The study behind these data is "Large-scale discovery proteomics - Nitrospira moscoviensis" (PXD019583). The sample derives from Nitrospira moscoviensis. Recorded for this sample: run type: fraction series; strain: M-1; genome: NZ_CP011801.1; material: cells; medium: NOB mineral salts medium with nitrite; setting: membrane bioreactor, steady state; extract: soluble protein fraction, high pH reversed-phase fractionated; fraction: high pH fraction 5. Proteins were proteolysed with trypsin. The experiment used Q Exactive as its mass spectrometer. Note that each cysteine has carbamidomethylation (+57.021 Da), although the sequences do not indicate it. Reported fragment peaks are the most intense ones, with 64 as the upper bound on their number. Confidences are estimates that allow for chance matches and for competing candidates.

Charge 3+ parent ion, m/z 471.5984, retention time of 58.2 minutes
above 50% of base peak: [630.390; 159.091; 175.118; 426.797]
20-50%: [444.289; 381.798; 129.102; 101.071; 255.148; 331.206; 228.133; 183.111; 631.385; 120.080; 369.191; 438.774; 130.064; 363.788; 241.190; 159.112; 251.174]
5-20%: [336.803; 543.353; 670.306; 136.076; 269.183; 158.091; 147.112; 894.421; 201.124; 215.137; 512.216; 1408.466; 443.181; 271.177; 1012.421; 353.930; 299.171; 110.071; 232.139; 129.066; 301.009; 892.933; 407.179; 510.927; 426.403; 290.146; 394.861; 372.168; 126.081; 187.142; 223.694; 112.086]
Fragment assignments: y1 = 175.118; y2 = 232.139; y3 = 331.206; y4 = 444.289; y5 = 543.353; y6 = 630.390; b2 = 228.133; b3 = 299.171; b6 = 670.306; y1-NH3 = 158.091; a3 = 271.177; imm Q = 101.071; imm R-NH3 = 112.086
Leading candidate: VQAENQLSVLVGR
Conf.: 0.99
Bond coverage: 9 of 12
Order not fixed by the main ion series: V1-Q2, E4-Q6